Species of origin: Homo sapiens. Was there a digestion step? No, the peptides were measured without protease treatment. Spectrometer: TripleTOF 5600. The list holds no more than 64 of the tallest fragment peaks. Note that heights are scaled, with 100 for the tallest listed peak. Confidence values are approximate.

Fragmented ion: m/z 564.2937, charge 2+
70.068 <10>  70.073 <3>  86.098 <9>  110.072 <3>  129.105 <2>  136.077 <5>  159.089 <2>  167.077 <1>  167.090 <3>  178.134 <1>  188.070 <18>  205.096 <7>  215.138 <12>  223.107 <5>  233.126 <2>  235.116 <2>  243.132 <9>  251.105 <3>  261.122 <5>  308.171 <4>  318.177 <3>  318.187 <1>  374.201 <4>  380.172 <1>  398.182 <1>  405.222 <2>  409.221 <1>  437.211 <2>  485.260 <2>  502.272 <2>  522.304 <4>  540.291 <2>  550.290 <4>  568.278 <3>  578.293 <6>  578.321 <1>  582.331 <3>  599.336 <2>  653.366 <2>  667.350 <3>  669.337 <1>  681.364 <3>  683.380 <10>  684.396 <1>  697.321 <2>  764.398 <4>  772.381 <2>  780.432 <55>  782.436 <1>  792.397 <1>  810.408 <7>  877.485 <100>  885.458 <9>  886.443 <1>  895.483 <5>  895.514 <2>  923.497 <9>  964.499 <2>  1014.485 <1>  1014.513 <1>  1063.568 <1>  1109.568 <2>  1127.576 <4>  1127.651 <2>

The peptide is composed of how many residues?
The peptide has 9 residues.

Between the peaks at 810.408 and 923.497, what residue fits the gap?
A difference of 113.089 is observed; it matches leucine or isoleucine (L/I), residue mass 113.084.

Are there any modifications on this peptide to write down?
No modification to report.

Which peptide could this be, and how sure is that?
LELGHPYLW 99%

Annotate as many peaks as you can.
215.138 a2, 86.098 immonium L/I, 923.497 b8, 243.132 b2, 885.458 y7, 205.096 y1, 810.408 b7, 578.293 y4, 136.077 immonium Y, 550.290 b5, 1127.576 precursor, 522.304 a5, 308.171 internal LGH, 318.177 y2, 110.072 immonium H, 159.089 immonium W, 437.211 internal ELGH, 772.381 y6, 405.222 internal LGHP, 792.397 b7-H2O, 398.182 internal HPY, 1014.513 y8

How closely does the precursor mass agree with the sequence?
With a calculated m/z of 564.2978, the error comes to -7.3 ppm.

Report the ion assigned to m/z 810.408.
The peak at m/z 810.408 comes from b7, that is, the first 7 residues (LELGHPY), charge 1+.